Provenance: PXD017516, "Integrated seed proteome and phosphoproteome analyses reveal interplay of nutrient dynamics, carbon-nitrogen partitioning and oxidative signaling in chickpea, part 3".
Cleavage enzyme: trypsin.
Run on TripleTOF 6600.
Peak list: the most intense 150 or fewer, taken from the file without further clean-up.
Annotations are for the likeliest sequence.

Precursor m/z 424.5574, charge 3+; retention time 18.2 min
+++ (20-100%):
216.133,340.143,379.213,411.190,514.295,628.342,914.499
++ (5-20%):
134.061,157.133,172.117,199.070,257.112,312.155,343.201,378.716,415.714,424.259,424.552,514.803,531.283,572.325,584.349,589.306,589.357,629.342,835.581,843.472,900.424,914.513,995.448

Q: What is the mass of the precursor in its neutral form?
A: Take the m/z, subtract 1.00728, multiply what remains by 3, and you get 1270.650 Da.

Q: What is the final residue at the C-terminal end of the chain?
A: Arginine, i.e. R.

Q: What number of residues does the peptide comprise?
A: It has 11 residues.

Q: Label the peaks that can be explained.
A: 531.283 y4, 628.342 y5 +P, 378.716 y6(2+) +K, 843.472 y7 +S, 914.499 y8 +A, 514.295 y9(2+) +L, 343.201 y9(3+), 340.143 b3-H2O, 411.190 b4-H2O, 424.552 prec(3+), 216.133 internal SK, 629.342 y5+i

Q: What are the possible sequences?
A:
1) EDLASKPENIR (confident)